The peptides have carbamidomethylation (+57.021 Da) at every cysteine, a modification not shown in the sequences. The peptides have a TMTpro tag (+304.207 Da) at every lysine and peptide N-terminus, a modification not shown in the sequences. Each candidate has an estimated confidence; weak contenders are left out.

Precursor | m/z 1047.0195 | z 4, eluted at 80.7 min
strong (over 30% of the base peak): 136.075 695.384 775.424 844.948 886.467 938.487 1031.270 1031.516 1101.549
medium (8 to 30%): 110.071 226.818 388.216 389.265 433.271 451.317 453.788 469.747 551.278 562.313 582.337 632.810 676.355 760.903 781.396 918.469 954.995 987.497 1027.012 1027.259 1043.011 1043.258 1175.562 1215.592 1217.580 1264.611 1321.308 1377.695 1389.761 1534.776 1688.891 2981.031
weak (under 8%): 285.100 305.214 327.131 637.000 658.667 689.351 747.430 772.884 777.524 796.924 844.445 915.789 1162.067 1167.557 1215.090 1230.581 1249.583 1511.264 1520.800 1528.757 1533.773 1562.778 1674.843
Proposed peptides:
#1 QENVYYYITTLNENYHM[Oxidation]PAMPEGAEEGIRK (confidence 99%)
Modified residues: oxidation on M17
Formula: C173[13C]14H284N42[15N]4O58S2
Precursor error: +0.2 ppm
Annotation: y1 451.32, y4 777.52, y4^2 389.27, y5^2 453.79, y8^2 582.34, y10 1389.76, y10^2 695.38, y11 1520.80, y11^2 760.90, y13 1688.89, y13^2 844.95, y14^2 918.47, b1 433.27, b2 562.31, b3 676.36, b4 775.42, b5 938.49, b6 1101.55, b7 1264.61, b8 1377.70, b16^2 1175.56, y14-CH4SO^2 886.47, a4 747.43, internal HM[Oxidation] 285.10, internal YY 327.13, immonium H 110.07, immonium Y 136.08, tag ion 305.21

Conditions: The protease used was trypsin. Note that the instrument was Orbitrap Fusion Lumos.